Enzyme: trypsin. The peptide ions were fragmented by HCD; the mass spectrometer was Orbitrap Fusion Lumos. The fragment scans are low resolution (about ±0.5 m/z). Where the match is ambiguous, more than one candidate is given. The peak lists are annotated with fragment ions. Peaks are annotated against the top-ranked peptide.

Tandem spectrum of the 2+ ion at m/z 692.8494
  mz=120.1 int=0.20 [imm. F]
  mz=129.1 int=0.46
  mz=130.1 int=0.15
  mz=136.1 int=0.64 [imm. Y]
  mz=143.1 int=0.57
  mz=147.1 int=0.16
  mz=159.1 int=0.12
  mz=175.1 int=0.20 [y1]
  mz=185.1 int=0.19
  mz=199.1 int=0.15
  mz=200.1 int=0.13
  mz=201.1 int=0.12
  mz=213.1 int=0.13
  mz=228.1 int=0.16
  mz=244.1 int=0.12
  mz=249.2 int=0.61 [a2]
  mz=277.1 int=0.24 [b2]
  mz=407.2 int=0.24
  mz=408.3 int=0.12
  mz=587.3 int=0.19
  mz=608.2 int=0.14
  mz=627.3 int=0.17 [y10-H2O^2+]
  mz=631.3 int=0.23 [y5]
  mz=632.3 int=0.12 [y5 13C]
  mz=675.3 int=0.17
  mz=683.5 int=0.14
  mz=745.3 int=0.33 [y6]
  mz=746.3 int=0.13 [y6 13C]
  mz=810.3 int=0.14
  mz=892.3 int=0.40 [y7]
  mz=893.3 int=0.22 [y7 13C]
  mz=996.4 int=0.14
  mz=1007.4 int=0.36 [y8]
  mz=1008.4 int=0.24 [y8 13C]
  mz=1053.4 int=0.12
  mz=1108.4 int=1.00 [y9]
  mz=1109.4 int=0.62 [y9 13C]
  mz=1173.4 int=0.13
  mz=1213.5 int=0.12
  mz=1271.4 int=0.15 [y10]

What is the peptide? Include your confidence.
* IYTDFNNTLQR [confident, 99%]